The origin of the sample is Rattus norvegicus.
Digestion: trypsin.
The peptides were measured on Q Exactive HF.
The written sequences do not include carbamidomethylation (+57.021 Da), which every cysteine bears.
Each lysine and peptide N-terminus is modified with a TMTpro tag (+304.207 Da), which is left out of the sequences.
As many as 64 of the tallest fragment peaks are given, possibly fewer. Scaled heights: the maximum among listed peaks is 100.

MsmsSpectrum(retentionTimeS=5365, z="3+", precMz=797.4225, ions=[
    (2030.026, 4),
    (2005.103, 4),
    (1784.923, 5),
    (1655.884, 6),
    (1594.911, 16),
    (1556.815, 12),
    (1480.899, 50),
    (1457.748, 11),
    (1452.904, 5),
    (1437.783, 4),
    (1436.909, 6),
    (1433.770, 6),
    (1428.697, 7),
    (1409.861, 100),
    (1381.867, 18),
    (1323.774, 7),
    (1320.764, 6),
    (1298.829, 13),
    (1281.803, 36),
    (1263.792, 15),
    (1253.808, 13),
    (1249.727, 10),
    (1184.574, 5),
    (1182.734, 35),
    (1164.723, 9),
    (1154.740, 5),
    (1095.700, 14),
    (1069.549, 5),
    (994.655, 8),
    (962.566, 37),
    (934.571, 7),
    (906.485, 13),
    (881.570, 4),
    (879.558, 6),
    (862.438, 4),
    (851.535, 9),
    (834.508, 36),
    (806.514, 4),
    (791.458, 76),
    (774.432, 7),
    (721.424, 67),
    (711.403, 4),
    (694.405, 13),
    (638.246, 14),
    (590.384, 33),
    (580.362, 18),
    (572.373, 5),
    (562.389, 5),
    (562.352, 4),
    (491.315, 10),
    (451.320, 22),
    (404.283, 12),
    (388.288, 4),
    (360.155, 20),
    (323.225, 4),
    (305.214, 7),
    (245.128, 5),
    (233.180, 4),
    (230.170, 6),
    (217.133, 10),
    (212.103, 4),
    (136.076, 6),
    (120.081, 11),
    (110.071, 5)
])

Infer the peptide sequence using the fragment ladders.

A precursor at m/z 797.4225 with charge 3+ means a neutral mass of 2389.246 Da.

y fragments, read from the C-terminus, starting with one water and one proton (19.018):
y1 451.320: +432.302 = K(+304.21)
y2 580.362: +129.042 = E
y3 694.405: +114.043 = N
y4 791.458: +97.053 = P
y5 906.485: +115.027 = D
y6 1069.549: +163.064 = Y
y7 1184.574: +115.025 = D
y9 1428.697: +244.123 = tentatively F + P, or L/I + M, order unknown
Whole peptide (MH+) minus the last y ion: 961.56 = a gap of unknown composition

The b-ion series, read from the N-terminus, with a start of 1.007 (one proton):
b1 404.283: +403.276 = V with the terminal +304.21
b2 491.315: +87.032 = S
b3 590.384: +99.069 = V
b4 721.424: +131.040 = M
b5 834.508: +113.084 = L/I
b6 962.566: +128.058 = Q

These singly charged ions give only part of the sequence: VSVMLQ<244.123>DYDPNEK. Leu and Ile weigh the same, so both are written L.

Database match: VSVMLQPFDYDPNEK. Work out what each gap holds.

- PF: calculated 244.121, observed 244.123
The peptide's calculated mass is 2389.248 Da.

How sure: confident
Interpreted peaks:
120.081	immonium F
136.076	immonium Y
212.103	int(PN)
217.133	int(PF-CO)
245.128	int(PF)
305.214	whole tag
360.155	int(PFD)
404.283	b1
451.320	y1
491.315	b2
562.352	y2-H2O
562.389	a3
572.373	b3-H2O
580.362	y2
590.384	b3
638.246	int(PFDYD)
694.405	y3
721.424	b4
774.432	y4-NH3
791.458	y4
806.514	a5
834.508	b5
906.485	y5
934.571	a6
962.566	b6
1069.549	y6
1184.574	y7
1428.697	y9